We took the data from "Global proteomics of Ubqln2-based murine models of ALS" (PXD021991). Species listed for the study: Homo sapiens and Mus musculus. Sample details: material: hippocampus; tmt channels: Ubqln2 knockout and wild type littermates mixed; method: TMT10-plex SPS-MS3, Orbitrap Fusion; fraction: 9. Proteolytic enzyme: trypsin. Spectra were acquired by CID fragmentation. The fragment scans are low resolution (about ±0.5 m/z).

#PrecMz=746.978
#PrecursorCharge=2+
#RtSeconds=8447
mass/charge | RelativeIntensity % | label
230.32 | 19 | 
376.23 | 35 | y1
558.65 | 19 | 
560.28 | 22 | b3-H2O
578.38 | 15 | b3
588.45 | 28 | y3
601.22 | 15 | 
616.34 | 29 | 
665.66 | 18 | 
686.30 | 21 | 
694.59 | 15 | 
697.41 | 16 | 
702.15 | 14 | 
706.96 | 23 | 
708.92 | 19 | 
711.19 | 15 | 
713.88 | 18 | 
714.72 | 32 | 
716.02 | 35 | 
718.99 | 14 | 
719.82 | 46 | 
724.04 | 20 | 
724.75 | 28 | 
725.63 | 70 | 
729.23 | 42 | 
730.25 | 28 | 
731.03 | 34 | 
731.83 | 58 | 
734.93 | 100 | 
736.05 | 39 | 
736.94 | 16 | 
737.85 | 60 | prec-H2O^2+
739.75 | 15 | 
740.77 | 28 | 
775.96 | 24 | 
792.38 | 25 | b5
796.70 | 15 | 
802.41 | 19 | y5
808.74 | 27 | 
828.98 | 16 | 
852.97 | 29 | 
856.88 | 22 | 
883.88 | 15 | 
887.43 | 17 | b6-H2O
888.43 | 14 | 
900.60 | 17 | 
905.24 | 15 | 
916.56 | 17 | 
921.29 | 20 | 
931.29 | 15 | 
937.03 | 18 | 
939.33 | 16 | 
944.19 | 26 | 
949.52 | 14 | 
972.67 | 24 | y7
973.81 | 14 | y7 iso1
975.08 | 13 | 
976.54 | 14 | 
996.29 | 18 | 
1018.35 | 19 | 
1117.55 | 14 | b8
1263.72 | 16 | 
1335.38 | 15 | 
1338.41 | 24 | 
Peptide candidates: {"(tmt)-YQGLTILVK(tmt)": "90%"}
Monoisotopic mass: 1491.9430 Da | Bond coverage: 6 of 8 | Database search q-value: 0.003 | Observed mass: 1491.941 Da | Order not fixed by the main ion series: Y1-Q2, L7-V8